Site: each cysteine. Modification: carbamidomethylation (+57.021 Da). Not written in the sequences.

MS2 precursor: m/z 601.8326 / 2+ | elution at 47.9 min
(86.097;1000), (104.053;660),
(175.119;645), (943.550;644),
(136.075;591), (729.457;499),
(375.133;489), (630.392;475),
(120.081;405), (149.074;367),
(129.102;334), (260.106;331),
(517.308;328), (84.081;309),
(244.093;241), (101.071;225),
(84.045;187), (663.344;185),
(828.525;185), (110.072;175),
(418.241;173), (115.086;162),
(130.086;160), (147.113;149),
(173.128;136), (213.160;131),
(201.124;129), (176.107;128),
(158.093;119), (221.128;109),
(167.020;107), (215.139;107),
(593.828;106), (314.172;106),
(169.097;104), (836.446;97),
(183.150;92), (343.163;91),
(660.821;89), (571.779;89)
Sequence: MQDVVIVAATR - confident
Mods: none; Molecular formula: C51H91N15O16S; Calculated mass: 1201.6489 Da; Explained intensity: 61%; Cleavages seen: 7 of 10; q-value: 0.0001; Measured neutral mass: 1201.651 Da
Assignments:
84.045 → immonium Q-NH3
86.097 → immonium L/I
101.071 → immonium Q
104.053 → immonium M
158.093 → y1-NH3
175.119 → y1
213.160 → int VI
244.093 → int QD
260.106 → b2
314.172 → int DVV
343.163 → int QDV
375.133 → b3
418.241 → y4
517.308 → y5
630.392 → y6
729.457 → y7
828.525 → y8
943.550 → y9

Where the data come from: Proteolytic enzyme: trypsin. The mass spectrometer used was Q Exactive, with HCD as the fragmentation method.